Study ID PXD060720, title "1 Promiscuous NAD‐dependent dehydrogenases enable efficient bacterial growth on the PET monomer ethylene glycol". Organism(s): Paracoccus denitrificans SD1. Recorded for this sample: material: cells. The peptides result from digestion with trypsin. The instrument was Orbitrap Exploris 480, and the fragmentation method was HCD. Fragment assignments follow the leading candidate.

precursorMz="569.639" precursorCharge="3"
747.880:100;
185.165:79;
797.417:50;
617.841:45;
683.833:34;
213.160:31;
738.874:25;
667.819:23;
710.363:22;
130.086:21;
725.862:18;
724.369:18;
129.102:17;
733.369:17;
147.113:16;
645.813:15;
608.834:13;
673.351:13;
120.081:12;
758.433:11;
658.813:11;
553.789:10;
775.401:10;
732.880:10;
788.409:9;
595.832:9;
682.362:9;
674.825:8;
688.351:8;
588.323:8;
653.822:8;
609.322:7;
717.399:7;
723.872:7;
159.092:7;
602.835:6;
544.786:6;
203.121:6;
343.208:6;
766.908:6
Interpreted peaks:
129.102 y1-H2O
130.086 y1-NH3
147.113 y1
185.165 a2
213.160 b2
673.351 y13-H2O^2+
682.362 y13^2+
738.874 y14-H2O^2+
747.880 y14^2+
788.409 y15-H2O^2+
797.417 y15^2+
Proposed peptide: IVMEPSSAVPLATILK + a calcium ion in place of two protons (+37.947 Da) (site open)
Probability correct: 0.30
Precursor neutral mass: 1705.895 Da